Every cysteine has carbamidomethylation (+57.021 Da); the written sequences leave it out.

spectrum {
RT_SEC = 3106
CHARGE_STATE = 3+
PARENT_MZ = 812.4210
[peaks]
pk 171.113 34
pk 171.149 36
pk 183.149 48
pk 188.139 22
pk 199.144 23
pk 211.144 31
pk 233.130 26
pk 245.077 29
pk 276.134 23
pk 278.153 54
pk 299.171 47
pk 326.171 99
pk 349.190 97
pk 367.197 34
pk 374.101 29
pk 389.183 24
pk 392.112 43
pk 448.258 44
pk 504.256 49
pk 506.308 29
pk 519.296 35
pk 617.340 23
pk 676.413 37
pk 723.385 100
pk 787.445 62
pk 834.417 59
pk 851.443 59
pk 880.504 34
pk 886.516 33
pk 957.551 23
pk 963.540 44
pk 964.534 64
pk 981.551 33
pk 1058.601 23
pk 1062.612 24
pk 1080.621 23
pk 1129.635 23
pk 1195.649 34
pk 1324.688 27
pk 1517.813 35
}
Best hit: VVGLHGIGFTVDEM(ox)IQGFAVAMK
Confidence in the match: 99%
Competing matches: none
Modifications: oxidation on M14
Molecular formula: C110H175N27O31S2
Precursor error: +0.9 ppm
Share of listed intensity explained: 67%
Protein: Glutathione reductase (gor, B6EP79)
Precursor neutral mass: 2434.241 Da
Ion assignments:
- 278.153: y2
- 349.190: y3
- 448.258: y4
- 519.296: y5
- 723.385: y7
- 851.443: y8
- 964.534: y9
- 199.144: b2
- 506.308: b5
- 676.413: b7
- 880.504: b9
- 981.551: b10
- 1080.621: b11
- 1195.649: b12
- 1324.688: b13
- 834.417: y8-NH3
- 963.540: b10-H2O
- 1062.612: b11-H2O
- 171.149: a2
- 171.113: GL internal
- 245.077: DE internal
- 276.134: GFA internal
- 299.171: IQG internal
- 374.101: DEM(ox)-H2O internal
- 389.183: M(ox)IQ internal
- 392.112: DEM(ox) internal

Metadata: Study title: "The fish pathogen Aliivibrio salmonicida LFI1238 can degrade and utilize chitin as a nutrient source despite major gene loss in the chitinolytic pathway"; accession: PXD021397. Species of origin: Aliivibrio salmonicida LFI1238. Recorded for this sample: strain: LFI1238; medium: minimal medium with 1% beta-chitin as sole carbon source; time: mid-exponential phase. Proteins were digested with trypsin. Acquisition: HCD on Q Exactive.